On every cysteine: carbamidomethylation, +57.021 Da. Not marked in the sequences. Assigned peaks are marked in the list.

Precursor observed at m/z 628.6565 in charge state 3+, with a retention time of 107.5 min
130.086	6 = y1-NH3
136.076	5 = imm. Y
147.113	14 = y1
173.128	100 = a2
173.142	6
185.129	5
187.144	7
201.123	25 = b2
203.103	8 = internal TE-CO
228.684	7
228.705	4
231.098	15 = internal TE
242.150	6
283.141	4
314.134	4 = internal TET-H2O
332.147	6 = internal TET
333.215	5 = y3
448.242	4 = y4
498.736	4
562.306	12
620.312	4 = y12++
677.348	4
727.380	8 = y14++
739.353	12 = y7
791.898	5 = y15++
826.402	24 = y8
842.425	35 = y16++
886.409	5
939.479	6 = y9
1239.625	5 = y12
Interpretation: SITETIGDKISGAYDSVK (near certain)
Intensity explained: 82%; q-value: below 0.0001; Protein match: Plant Late Embryo Abundant (LEA) related (lea-1, H2FLL1); Protein positions: 768-785; Species: Caenorhabditis elegans; Neutral mass: 1882.948 Da

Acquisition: Biological source: Caenorhabditis elegans. Sample details: material: whole animals, neuronal proteins labelled by TurboID; genotype: pan-neuronal pkc-1(A160E) gain of function; pan-neuronal TurboID; time: young adult; extract: streptavidin-enriched proteins, total peptides. The protease used was trypsin. Fragment spectra were generated by HCD and measured on Q Exactive HF.